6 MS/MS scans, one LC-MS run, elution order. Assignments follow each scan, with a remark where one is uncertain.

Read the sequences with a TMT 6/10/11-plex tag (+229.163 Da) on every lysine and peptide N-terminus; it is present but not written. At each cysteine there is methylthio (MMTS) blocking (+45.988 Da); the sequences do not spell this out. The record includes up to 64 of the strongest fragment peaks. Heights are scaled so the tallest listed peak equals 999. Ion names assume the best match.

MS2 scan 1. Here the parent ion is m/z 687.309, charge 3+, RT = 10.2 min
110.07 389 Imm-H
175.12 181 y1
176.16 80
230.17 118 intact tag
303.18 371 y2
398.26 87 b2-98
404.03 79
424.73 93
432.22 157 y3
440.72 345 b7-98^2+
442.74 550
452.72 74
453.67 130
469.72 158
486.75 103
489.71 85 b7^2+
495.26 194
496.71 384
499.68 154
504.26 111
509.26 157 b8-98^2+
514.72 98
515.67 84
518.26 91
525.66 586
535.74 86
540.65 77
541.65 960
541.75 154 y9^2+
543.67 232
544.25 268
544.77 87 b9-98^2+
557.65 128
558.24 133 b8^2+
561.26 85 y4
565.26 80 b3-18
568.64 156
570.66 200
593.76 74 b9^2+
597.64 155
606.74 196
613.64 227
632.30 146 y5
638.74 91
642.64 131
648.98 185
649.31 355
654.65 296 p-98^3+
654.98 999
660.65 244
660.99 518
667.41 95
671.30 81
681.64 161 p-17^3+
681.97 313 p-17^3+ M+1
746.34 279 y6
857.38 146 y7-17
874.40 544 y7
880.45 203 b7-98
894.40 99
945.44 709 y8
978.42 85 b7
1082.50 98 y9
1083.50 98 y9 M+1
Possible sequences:
#1 S(+79.97)VSHGSNHAQNAEEQR	strong
#2 SVS(+79.97)HGSNHAQNAEEQR	very weak
Same sequence; the site is what is uncertain.
Modified residues: phosphorylation on S1
Elemental formula: C76[13C]4H128N28[15N]O33P
Calculated monoisotopic mass: 2058.9071 Da
Cleavages seen: 9 of 15

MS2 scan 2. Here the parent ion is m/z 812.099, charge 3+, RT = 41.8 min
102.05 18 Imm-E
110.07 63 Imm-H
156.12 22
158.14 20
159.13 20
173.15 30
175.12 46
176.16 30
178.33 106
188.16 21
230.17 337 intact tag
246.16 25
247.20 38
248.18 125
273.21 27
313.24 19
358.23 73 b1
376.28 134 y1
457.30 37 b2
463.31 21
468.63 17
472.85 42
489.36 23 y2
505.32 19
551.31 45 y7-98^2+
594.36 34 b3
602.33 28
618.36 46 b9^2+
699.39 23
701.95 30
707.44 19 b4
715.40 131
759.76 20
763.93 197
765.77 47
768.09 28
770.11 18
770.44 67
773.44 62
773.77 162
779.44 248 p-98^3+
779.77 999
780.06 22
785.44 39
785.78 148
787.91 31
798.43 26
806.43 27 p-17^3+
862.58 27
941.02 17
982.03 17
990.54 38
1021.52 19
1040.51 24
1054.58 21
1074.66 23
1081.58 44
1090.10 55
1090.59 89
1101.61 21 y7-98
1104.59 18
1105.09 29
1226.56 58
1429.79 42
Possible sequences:
#1 QVHISGIRDS(+79.97)EEERIK	strong
Modified residues: phosphorylation on S10
Elemental formula: C95[13C]8H175N28[15N]2O35P
Calculated monoisotopic mass: 2433.2783 Da
Cleavages seen: 7 of 15

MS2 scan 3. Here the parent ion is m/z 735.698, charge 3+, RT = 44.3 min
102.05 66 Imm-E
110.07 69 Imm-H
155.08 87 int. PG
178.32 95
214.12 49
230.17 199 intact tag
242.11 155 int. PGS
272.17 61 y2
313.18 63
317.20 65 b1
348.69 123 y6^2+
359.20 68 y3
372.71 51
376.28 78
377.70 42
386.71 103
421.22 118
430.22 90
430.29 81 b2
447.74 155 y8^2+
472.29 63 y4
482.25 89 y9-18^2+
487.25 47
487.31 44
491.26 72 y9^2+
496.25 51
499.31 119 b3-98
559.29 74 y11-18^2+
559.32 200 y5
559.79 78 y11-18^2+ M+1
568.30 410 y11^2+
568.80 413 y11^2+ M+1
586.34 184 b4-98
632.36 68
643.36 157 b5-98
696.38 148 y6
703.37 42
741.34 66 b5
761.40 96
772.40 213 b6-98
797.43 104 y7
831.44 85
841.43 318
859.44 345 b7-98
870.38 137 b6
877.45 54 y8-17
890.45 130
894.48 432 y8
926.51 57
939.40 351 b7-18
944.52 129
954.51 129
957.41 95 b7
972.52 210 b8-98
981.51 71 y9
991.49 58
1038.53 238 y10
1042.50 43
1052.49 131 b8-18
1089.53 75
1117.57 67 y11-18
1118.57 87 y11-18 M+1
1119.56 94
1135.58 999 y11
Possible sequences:
#1 SLS(+79.97)SGESLPGSPTHSLSPR	moderate
#2 SLSS(+79.97)GESLPGSPTHSLSPR	very weak
Same sequence; the site is what is uncertain.

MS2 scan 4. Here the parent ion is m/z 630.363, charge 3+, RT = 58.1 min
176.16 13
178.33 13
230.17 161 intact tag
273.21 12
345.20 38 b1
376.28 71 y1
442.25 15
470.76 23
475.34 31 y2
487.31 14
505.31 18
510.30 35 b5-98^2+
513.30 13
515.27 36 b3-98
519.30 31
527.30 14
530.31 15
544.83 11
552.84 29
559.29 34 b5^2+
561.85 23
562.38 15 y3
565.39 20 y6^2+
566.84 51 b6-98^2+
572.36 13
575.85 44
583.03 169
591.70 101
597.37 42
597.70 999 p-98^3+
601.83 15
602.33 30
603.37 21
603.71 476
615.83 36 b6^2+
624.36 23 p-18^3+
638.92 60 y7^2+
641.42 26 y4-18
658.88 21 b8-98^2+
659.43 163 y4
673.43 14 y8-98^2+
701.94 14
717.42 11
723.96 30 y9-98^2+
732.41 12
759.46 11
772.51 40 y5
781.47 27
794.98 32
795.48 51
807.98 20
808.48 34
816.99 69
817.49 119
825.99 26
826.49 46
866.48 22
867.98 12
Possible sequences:
#1 DTS(+79.97)FKLPSVK	strong
#2 DT(+79.97)SFKLPSVK	very weak
Same sequence; the site is what is uncertain.
Modified residues: phosphorylation on S3
Elemental formula: C75[13C]12H145N15[15N]3O25P
Calculated monoisotopic mass: 1888.0680 Da
Cleavages seen: 8 of 9

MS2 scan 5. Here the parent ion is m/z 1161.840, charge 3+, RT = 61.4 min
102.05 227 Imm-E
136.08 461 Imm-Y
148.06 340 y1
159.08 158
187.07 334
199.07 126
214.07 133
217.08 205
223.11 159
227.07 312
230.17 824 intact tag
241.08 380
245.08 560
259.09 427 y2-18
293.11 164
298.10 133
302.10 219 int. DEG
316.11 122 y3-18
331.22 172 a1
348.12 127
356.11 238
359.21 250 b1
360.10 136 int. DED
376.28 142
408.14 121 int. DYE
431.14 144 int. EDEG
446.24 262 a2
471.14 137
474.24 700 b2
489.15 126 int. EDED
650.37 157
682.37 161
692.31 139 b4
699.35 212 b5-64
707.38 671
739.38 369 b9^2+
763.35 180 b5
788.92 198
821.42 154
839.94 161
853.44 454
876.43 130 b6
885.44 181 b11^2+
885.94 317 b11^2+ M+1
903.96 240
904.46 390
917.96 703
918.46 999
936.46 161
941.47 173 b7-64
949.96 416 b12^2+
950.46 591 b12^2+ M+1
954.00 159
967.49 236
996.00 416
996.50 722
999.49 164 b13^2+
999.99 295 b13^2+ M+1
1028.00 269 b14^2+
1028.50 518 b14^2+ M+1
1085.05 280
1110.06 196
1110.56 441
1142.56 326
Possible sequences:
#1 EDM(+15.99)AALEKDYEEVGIDSYEDEDEGEE	strong
Modified residues: oxidation on M3
Elemental formula: C140[13C]8H221N29[15N]2O63S
Calculated monoisotopic mass: 3482.4972 Da
Cleavages seen: 11 of 25

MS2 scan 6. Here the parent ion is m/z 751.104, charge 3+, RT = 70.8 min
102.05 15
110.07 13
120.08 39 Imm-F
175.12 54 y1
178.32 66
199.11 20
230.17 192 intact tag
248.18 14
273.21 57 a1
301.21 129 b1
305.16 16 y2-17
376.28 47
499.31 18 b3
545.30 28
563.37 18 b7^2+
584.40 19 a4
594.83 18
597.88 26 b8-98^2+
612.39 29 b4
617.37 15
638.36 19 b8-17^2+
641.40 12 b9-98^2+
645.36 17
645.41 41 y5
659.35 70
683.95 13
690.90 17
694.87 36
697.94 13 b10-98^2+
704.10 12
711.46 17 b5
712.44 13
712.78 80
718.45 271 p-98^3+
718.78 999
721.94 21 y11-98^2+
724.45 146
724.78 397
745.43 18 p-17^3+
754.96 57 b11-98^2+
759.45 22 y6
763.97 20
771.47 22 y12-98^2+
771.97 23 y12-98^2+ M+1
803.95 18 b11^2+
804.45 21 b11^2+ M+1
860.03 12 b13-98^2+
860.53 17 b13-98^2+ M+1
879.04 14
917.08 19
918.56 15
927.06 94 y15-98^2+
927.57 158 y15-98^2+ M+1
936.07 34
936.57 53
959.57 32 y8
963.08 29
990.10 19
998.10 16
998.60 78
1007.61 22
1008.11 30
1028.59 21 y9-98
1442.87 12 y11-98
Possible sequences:
#1 APTIVGKS(+79.97)SLNPILFR	very strong
Modified residues: phosphorylation on S8
Elemental formula: C95[13C]8H174N23[15N]2O28P
Calculated monoisotopic mass: 2250.2907 Da
Cleavages seen: 9 of 15

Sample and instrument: The sample was sourced from Mus musculus. Recorded for this sample: strain: C57BL/6J; material: quadriceps muscle; extract: TiO2 phosphopeptide enrichment (acetyl-lysine flow-through); sex: female; mixed groups: young, aged, aged + Corylin, pooled reference. Digestion of the proteins employed trypsin. Spectrometer: Orbitrap Fusion Lumos.